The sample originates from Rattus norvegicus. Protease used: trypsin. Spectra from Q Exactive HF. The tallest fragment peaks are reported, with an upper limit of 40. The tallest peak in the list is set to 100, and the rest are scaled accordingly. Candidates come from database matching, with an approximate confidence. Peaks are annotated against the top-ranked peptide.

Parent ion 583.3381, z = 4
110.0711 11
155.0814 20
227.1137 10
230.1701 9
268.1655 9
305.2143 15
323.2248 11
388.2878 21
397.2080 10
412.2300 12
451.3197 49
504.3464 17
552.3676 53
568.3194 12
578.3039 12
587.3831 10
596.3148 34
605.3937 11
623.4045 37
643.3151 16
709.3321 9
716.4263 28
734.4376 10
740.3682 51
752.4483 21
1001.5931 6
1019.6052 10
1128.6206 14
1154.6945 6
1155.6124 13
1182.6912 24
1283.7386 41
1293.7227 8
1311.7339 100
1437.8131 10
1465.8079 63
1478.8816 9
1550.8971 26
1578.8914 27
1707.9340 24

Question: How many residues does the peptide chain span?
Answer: 17 residues long.

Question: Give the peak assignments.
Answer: y_1 +K[TMTpro] (451.3197), y_2 +T (552.3676), y_3 +A (623.4045), y_4 +E (752.4483), y_7 +PGL (1019.6052), b_4 (412.2300), b_6 +PS (596.3148), b_9 +PGK[TMTpro] (1182.6912), b_10 +E (1311.7339), b_12 +PG (1465.8079), b_13 +L (1578.8914), b_14 +E (1707.9340), y_3-H2O (605.3937), y_4-H2O (734.4376), y_7-H2O (1001.5931), b_2-NH3 (227.1137), b_6-H2O (578.3039), b_10-H2O (1293.7227), a_6 (568.3194), a_9 (1154.6945), a_10 (1283.7386), a_12 (1437.8131), a_13 (1550.8971), PG internal (155.0814), PGL internal (268.1655), EPGL internal (397.2080), PGK[TMTpro] internal (587.3831), PGK[TMTpro]E internal (716.4263), whole tag (305.2143)

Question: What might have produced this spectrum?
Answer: SRPAPSPGK[TMTpro]EPGLEATK[TMTpro]
Conf.: almost certain, 99%

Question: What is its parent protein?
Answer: F-actin monooxygenase (Mical3, A0A8I6A4K7), residues 1832 to 1848; it is shared, with other genes numbering 1.

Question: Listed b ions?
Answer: b4, b6, b9, b10, b12, b13 and b14.